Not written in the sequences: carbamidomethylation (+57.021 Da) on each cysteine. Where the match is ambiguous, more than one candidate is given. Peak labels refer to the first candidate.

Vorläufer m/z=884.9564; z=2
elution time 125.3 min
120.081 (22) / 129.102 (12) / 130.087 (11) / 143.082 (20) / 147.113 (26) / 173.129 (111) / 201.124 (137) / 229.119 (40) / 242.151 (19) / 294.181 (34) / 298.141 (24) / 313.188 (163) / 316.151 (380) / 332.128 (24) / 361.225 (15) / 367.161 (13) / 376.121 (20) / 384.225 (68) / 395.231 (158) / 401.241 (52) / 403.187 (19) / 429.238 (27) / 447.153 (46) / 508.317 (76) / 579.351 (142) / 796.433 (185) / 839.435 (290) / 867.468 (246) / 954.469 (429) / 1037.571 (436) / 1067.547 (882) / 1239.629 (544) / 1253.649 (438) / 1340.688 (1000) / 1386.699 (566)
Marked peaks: 147.113 is y1; 294.181 is y2; 395.231 is y3; 508.317 is y4; 579.351 is y5; 839.435 is y7; 954.469 is y8; 1067.547 is y9; 1253.649 is y11; 1340.688 is y12; 201.124 is b2; 316.151 is b3; 429.238 is b4; 129.102 is y1-H2O; 130.087 is y1-NH3; 298.141 is b3-H2O; 173.129 is a2; 401.241 is a4; 229.119 is int ID; 332.128 is int MEA; 376.121 is int DME; 403.187 is int DISS; 447.153 is int DMEA; 120.081 is immonium F
Call: SIDISSVLDMEAITFK
Chance of being right: 0.99
Modifications: none | Calculated mass: 1767.8965 Da | Mass error: +1.0 ppm | From protein: Calpain-1 catalytic subunit (CAPN1, P07384) | Protein positions: 251-266 | Taxon: Homo sapiens | Observed mass: 1767.898 Da | Stretches of unproven order: S1-I2, S6-V7, M10-E11

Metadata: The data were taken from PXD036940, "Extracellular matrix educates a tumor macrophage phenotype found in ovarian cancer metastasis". Species: Homo sapiens. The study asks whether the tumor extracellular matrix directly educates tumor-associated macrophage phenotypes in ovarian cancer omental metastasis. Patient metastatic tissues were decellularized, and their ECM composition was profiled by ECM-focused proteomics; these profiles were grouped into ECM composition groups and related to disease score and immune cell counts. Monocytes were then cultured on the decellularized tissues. The sample: clinical group: ovarian cancer metastasis; extract: ECM enrichment, urea solubilization, trypsin digest. Digestion: trypsin. Data acquired on Q Exactive.